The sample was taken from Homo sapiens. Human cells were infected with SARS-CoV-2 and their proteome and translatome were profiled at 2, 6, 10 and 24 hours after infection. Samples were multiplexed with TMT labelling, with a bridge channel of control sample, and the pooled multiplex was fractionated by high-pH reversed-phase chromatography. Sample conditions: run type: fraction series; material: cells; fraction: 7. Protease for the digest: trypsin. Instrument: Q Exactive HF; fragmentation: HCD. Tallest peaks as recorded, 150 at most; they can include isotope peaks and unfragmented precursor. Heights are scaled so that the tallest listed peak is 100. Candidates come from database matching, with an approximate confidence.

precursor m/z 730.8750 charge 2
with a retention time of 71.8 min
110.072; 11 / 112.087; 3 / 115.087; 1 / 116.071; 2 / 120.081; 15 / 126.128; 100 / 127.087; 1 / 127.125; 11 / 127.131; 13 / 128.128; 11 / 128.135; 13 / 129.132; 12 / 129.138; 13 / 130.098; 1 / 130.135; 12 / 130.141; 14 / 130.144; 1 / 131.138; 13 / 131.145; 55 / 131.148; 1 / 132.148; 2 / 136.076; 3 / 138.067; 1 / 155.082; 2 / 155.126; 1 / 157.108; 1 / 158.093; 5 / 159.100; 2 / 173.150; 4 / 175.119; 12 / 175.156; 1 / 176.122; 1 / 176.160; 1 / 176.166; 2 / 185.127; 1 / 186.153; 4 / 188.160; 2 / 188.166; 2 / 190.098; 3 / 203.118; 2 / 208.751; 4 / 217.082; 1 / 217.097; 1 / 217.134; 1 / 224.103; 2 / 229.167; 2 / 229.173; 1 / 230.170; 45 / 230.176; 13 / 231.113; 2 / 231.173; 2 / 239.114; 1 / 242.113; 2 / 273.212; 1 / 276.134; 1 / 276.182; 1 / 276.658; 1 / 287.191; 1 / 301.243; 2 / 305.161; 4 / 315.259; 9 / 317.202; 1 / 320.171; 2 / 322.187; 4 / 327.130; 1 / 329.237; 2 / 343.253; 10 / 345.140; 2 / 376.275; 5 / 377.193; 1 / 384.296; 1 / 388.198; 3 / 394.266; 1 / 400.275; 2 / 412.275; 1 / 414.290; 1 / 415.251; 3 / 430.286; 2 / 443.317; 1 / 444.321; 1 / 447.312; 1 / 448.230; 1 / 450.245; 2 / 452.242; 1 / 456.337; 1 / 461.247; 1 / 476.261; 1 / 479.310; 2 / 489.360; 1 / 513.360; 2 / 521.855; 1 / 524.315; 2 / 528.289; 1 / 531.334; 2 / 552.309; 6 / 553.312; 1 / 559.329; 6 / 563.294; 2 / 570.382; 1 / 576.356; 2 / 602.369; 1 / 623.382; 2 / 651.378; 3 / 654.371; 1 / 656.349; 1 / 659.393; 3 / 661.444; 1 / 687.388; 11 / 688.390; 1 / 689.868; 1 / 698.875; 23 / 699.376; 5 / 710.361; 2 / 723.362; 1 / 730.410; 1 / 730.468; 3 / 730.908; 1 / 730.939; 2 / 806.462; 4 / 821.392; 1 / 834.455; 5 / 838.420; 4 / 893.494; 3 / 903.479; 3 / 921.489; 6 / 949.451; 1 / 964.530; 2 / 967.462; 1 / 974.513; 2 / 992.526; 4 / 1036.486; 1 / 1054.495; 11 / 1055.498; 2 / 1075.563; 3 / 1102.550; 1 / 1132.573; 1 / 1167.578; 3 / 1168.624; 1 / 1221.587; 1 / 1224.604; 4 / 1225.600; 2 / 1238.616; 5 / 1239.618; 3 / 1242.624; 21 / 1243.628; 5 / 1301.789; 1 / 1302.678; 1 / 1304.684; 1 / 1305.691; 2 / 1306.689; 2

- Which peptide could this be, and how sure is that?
  (tmt)-ISEQFSAM(ox)FR (near certain)

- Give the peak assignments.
  126.128 reporter; 131.145 reporter; 230.170 intact tag; 698.875 precursor-CH4SO^2; 120.081 imm F; 130.141 reporter; 127.131 reporter; 128.135 reporter; 129.138 reporter; 131.138 reporter; 129.132 reporter; 130.135 reporter; 175.119 y_1; 687.388 b_4; 127.125 reporter; 128.128 reporter; 1054.495 y_9-CH4SO; 343.253 b_1; 315.259 a_1; 559.329 b_3; 921.489 b_6; 699.376 precursor-CH4SO^2 13C; 158.093 y_1-NH3; 834.455 b_5; 305.161 y_2-NH3; 806.462 a_5; 992.526 b_7; 838.420 y_7-CH4SO; 322.187 y_2; 903.479 b_6-H2O; 893.494 a_6; 112.087 imm R-NH3; 659.393 a_4; 1075.563 b_8-CH4SO; 430.286 b_2; 710.361 y_6-CH4SO; 231.173 intact tag 13C; 1055.498 y_9-CH4SO 13C; 964.530 a_7; 345.140 internal SEQ; 132.148 reporter 13C; 563.294 y_5-CH4SO; 531.334 a_3; 974.513 b_7-H2O; 476.261 y_4-CH4SO; 688.390 b_4 13C; 967.462 y_8-CH4SO; 412.275 b_2-H2O; 327.130 internal SEQ-H2O; 157.108 y_1-H2O; 176.122 y_1 13C; 131.148 reporter; 130.144 reporter

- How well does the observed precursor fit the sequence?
  The m/z calculates to 730.8739, so the error is +1.5 ppm.